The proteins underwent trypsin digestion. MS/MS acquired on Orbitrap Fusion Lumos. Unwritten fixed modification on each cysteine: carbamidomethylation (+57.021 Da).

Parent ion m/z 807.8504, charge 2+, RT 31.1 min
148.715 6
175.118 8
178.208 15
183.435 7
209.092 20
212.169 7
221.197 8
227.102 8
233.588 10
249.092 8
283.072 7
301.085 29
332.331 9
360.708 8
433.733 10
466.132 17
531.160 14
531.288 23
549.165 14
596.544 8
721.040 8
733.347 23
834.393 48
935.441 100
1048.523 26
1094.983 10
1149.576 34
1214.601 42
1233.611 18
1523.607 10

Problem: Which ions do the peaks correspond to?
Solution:
- 175.118: y1
- 249.092: M(+15.99)T internal
- 301.085: b2-H2O
- 466.132: b3
- 531.288: y4
- 549.165: b4-H2O
- 733.347: y6
- 834.393: y7
- 935.441: y8
- 1048.523: y9
- 1149.576: y10

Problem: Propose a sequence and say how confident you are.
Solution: (+42.01)-M(+15.99)EM(+15.99)TLTTSDEQVR
Reliability: 99%

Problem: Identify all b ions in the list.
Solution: b3.